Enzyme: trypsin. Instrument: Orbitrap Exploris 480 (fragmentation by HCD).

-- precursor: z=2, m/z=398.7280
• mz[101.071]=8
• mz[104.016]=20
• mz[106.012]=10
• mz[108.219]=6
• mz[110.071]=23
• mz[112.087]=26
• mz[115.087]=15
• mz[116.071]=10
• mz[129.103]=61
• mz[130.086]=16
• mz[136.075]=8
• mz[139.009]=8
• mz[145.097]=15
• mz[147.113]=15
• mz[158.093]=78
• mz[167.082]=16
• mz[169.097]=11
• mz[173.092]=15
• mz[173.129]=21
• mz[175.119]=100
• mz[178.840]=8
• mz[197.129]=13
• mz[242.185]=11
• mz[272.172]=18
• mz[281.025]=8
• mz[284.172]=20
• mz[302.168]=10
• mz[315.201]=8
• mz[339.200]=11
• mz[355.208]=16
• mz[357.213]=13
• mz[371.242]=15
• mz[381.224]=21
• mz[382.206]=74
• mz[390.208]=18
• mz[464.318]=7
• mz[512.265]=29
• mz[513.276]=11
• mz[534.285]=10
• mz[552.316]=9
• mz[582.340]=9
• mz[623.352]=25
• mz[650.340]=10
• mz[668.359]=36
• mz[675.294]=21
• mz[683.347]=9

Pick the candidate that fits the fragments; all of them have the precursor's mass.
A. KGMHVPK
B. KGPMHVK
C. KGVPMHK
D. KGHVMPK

Candidate C.

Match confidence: high, 95%
Peak identities: 110.071: imm H, 129.103: y1-H2O+, 130.086: y1-NH3+, 147.113: y1+, 169.097: b2-NH3+, 284.172: y2+, 390.208: precursor-NH3++, 512.265: y4+, 513.276: b5+, 650.340: b6+, 668.359: y6+